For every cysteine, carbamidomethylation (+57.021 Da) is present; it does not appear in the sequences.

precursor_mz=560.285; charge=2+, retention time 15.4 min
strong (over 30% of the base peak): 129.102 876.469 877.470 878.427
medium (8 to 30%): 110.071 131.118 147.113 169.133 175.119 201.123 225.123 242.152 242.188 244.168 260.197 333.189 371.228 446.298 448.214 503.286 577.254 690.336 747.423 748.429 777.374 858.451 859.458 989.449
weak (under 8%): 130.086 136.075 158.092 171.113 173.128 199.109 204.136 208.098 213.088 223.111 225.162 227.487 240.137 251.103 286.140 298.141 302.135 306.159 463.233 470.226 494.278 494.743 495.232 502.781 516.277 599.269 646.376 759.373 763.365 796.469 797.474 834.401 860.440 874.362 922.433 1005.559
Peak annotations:
m/z 158.09: y1-NH3
m/z 175.12: y1
m/z 225.12: b2-NH3
m/z 242.15: b2
m/z 333.19: y3
m/z 448.21: y4
m/z 494.74: y9-H2O²⁺
m/z 495.23: y9-NH3²⁺
m/z 577.25: y5
m/z 690.34: y6
m/z 759.37: y7-H2O
m/z 777.37: y7
m/z 878.43: y8
m/z 989.45: y9-NH3
Interpretation: LQTSLEN[+0.9840]GTR
Reliability: 99%
Other candidates: none
Modifications: deamidation on N7
Formula: C45H78N14O19
Theoretical neutral mass: 1118.5568 Da
Bond coverage: 7 of 9
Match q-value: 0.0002
Neutral mass: 1118.555 Da
Residues whose order the peaks leave open: L1-Q2, G8-T9

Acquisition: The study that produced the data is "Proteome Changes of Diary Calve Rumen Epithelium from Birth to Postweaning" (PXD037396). The origin of the sample is Bos taurus. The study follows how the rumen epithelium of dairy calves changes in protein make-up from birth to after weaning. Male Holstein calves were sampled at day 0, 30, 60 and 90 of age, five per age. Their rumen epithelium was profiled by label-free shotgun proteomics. Conditions of this sample: strain: Holstein; material: rumen epithelium. Protease: trypsin. MS2 spectra: HCD, acquired on Q Exactive HF.